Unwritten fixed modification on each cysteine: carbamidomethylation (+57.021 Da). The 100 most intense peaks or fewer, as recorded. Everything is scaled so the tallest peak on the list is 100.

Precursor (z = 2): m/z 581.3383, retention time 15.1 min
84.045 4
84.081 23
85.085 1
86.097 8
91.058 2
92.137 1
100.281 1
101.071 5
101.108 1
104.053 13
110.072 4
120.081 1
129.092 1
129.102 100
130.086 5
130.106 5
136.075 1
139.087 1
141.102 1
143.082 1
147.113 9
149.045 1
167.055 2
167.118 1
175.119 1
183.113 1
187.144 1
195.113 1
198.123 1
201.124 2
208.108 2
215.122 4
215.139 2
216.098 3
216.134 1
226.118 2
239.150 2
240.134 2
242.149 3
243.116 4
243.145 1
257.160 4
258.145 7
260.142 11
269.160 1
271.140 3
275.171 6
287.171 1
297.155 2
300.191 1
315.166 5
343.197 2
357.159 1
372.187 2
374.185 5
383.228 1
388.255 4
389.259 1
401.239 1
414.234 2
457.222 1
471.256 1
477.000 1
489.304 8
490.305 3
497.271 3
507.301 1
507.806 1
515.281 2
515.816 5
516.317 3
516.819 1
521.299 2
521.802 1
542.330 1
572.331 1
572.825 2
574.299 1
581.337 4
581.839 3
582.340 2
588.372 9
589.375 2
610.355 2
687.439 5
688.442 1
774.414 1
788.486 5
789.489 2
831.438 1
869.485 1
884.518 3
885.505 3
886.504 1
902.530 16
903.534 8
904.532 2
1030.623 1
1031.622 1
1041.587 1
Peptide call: MKNTVVTLQK
Assignment confidence: 0.99
PTMs: none
Formula: C50H92N14O15S
Theoretical neutral mass: 1160.6587 Da
Backbone bonds with an ion: 9 of 9
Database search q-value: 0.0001
Source protein: 3-methyl-2-oxobutanoate hydroxymethyltransferase (panB, C7GCJ1)
Protein positions: 3-12
Taxon: Roseburia intestinalis
Observed mass: 1160.662 Da
Residues the ladder does not order: none
Fragment matches:
m/z 84.045: Q-NH3 immonium
m/z 84.081: K-NH3 immonium
m/z 85.085: K-NH3 immonium isotope
m/z 86.097: L/I immonium
m/z 101.071: Q immonium
m/z 101.108: K immonium
m/z 104.053: M immonium
m/z 129.102: y(1)-H2O
m/z 130.086: y(1)-NH3
m/z 130.106: y(1)-H2O isotope
m/z 147.113: y(1)
m/z 183.113: TV-H2O internal
m/z 187.144: TL-CO internal
m/z 201.124: TV internal
m/z 215.139: TL internal
m/z 216.098: NT internal
m/z 242.149: LQ internal
m/z 243.116: b(2)-NH3
m/z 243.145: KN internal
m/z 257.160: y(2)-H2O
m/z 258.145: y(2)-NH3
m/z 260.142: b(2)
m/z 275.171: y(2)
m/z 297.155: NTV-H2O internal
m/z 300.191: TVV internal
m/z 315.166: NTV internal
m/z 343.197: TLQ internal
m/z 357.159: b(3)-NH3
m/z 374.185: b(3)
m/z 388.255: y(3)
m/z 389.259: y(3) isotope
m/z 401.239: TVVT internal
m/z 414.234: NTVV internal
m/z 457.222: b(4)-H2O
m/z 489.304: y(4)
m/z 490.305: y(4) isotope
m/z 507.301: y(9)-NH3(2+)
m/z 507.806: y(9)-NH3(2+) isotope
m/z 515.816: y(9)(2+)
m/z 516.317: y(9)(2+) isotope
m/z 516.819: y(9)(2+) 2nd isotope
m/z 572.331: precursor-H2O(2+)
m/z 572.825: precursor-NH3(2+)
m/z 574.299: b(5)
m/z 581.337: precursor(2+)
m/z 581.839: precursor(2+) isotope
m/z 582.340: precursor(2+) 2nd isotope
m/z 588.372: y(5)
m/z 589.375: y(5) isotope
m/z 687.439: y(6)
m/z 688.442: y(6) isotope
m/z 774.414: b(7)
m/z 788.486: y(7)
m/z 789.489: y(7) isotope
m/z 869.485: b(8)-H2O
m/z 884.518: y(8)-H2O
m/z 885.505: y(8)-NH3
m/z 886.504: y(8)-NH3 isotope
m/z 902.530: y(8)
m/z 903.534: y(8) isotope
m/z 904.532: y(8) 2nd isotope
m/z 1030.623: y(9)
m/z 1031.622: y(9) isotope

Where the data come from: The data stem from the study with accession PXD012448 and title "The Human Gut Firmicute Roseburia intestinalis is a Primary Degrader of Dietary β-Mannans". The sample was obtained from Roseburia intestinalis L1-82. Conditions of this sample: strain: L1-82; genome: PRJNA30005; medium: YCFA with 0.5% glucose; time: mid-exponential phase. The proteins had been digested by trypsin. Mass spectrometer: Q Exactive. Fragmentation method: HCD.